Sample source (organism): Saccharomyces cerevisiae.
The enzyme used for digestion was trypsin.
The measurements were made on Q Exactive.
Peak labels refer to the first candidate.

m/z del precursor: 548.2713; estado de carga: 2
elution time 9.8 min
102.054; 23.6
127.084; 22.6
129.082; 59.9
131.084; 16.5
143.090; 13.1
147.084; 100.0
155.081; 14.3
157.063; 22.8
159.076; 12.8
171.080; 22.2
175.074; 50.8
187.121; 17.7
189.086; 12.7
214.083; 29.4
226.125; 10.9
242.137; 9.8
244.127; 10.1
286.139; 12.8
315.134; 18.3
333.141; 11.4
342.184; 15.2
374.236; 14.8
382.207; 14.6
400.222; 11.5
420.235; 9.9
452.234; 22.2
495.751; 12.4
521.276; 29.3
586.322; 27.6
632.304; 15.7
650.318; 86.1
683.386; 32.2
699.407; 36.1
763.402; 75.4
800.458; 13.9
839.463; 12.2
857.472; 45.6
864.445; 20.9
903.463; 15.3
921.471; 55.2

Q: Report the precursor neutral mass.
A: Multiplying (m/z − 1.00728) by 2 gives a neutral mass of 1094.528 Da.

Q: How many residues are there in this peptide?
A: It has 10 residues.

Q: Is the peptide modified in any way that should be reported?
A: Yes - oxidation on M7.

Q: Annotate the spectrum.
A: {"y3": 374.24, "y4": 521.28, "y5": 650.32, "y6": 763.40, "y6 2+": 382.21, "y7": 864.45, "y8": 921.47, "b2": 175.07, "b4": 333.14, "y5-CH4SO": 586.32, "y5-H2O": 632.30, "y6-CH4SO": 699.41, "y8-CH4SO": 857.47, "y8-H2O": 903.46, "y8-H2O 2+": 452.23, "y9-H2O 2+": 495.75, "b2-H2O": 157.06, "b3-H2O": 214.08, "b4-H2O": 315.13, "GT internal": 159.08, "imm E": 102.05}

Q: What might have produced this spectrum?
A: SSGTLEM[+15.9949]NLK - 0.99

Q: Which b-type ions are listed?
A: b2 and b4.